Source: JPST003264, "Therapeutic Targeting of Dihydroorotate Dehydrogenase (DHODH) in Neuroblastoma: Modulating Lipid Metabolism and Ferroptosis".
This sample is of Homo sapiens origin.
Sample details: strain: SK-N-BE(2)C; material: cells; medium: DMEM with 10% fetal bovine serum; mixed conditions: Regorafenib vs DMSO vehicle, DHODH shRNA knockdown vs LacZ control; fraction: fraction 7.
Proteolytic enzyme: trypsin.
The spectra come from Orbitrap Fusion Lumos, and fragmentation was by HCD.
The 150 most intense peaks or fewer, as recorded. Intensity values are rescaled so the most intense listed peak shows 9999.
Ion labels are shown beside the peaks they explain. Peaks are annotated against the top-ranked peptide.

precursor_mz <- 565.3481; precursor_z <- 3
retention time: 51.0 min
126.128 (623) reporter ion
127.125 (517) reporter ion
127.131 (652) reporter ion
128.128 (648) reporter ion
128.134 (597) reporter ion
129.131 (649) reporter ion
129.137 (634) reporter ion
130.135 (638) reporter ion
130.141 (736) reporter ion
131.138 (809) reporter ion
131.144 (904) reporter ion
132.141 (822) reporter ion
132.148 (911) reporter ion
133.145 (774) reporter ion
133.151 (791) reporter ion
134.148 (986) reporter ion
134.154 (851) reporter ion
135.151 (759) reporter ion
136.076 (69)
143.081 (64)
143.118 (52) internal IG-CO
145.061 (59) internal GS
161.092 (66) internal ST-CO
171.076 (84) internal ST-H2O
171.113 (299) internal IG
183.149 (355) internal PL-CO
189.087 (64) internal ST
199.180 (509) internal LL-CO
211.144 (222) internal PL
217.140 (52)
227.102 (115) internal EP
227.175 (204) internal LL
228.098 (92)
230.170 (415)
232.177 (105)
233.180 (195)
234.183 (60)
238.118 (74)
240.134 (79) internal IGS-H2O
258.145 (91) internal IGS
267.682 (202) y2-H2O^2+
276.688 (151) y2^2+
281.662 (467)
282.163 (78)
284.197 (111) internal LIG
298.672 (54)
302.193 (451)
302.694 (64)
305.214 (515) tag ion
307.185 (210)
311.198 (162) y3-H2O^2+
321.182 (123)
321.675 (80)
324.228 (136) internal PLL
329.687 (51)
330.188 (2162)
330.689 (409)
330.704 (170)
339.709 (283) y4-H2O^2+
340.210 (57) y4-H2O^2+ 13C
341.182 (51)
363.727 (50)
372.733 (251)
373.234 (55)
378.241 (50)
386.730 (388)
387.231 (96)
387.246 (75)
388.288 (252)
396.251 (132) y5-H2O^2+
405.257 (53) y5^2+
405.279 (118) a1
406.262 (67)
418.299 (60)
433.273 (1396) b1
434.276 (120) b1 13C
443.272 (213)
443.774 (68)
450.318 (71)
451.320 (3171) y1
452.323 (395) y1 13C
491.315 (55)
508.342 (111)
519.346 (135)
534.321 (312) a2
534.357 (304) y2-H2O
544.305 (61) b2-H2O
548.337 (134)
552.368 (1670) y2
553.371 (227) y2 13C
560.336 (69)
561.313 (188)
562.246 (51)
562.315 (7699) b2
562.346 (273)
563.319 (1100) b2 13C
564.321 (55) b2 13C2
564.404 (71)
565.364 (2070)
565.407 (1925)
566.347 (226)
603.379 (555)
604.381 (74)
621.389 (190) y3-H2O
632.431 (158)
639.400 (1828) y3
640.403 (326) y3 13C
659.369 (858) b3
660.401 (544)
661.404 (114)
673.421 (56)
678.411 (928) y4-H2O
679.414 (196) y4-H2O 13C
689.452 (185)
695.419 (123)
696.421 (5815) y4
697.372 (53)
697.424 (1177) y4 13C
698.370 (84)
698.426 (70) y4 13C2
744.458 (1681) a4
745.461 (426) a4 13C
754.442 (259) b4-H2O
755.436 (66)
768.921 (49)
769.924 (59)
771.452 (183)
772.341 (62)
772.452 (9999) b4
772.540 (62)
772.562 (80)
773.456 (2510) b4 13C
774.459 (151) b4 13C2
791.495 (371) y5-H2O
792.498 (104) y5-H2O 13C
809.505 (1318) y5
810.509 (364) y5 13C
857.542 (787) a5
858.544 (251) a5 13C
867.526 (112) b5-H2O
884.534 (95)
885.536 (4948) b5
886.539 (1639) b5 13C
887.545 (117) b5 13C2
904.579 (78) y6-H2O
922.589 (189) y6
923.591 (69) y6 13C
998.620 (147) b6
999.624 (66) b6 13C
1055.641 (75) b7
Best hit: (+304.21)-QEPLLIGSTK(+304.21) (0.99)
Mods: a TMTpro tag on the N-terminus and a TMTpro tag on K10
Protein's organism: Homo sapiens
Stretches of unproven order: none